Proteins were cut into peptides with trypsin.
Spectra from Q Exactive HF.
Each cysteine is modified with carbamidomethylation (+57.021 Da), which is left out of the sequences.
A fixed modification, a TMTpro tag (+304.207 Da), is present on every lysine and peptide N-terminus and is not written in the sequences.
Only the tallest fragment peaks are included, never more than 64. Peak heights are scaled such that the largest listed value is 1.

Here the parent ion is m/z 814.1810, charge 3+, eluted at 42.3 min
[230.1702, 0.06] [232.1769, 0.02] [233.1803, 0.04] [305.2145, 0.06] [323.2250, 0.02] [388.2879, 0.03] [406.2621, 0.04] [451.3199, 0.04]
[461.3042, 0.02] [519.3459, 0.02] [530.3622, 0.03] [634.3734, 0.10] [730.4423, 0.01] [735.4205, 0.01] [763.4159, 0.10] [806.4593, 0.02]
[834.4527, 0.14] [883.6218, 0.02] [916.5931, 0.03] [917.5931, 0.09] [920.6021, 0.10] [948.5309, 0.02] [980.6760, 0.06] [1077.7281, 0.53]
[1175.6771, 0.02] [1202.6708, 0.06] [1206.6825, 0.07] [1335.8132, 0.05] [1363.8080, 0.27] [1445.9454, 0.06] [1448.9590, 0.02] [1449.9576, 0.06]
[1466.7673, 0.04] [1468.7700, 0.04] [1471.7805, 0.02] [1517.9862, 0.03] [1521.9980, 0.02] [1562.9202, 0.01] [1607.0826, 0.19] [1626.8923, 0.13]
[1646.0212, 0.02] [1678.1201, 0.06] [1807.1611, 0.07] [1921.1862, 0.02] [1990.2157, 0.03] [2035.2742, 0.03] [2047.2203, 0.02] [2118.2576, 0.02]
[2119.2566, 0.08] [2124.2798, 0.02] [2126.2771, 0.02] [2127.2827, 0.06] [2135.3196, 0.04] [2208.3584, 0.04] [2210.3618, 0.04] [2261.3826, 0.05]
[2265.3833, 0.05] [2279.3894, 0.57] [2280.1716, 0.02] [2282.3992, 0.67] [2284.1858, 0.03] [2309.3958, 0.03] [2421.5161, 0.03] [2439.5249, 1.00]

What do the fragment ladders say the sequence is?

The precursor ion at m/z 814.1810 carries charge 3+, so its neutral mass is 2439.521 Da.

y series, read from the C-terminus, starting from water plus a proton (19.018):
y1 451.3199: +432.3021 = K(+304.21)
y2 883.6218: +432.3019 = K(+304.21)
y3 980.6760: +97.0542 = P
y4 1077.7281: +97.0521 = P
y6 1607.0826: +529.3545 = perhaps K(+304.21) + P (order unknown)
y7 1678.1201: +71.0375 = A
y8 1807.1611: +129.0410 = E
y10 2035.2742: +228.1131 = perhaps D + L/I, or E + V, or M + P (order unknown)
Delta (MH+ - last y): 405.25 = T with the terminal +304.21

b ions: N-terminus first, starting mass one proton (1.007):
b1 406.2621: +405.2548 = T with the terminal +304.21
b2 519.3459: +113.0838 = L/I
b3 634.3734: +115.0275 = D
b4 763.4159: +129.0425 = E
b5 834.4527: +71.0368 = A
b7 1363.8080: +529.3553 = perhaps K(+304.21) + P (order unknown)
b(n) 1990.2157: +626.4077 = a gap that this step does not resolve
Step from the last b ion to MH+ less water: 432.30 = K(+304.21)

What the steps support is TLDEA[529.3553 Da]PPKK; they leave the rest open. Read L as L or I.

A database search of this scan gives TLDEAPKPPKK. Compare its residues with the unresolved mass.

529.3553 = PK[+304.2071] (calculated 529.355)
The peptide's calculated mass is 2439.521 Da.

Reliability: 99%
Peak labels:
* 451.3199 = y1
* 883.6218 = y2
* 980.6760 = y3
* 1077.7281 = y4
* 1607.0826 = y6
* 1678.1201 = y7
* 1807.1611 = y8
* 2035.2742 = y10
* 406.2621 = b1
* 519.3459 = b2
* 634.3734 = b3
* 763.4159 = b4
* 834.4527 = b5
* 1363.8080 = b7
* 1990.2157 = b10
* 735.4205 = a4
* 806.4593 = a5
* 1335.8132 = a7
* 730.4423 = internal EAPK
* 305.2145 = intact tag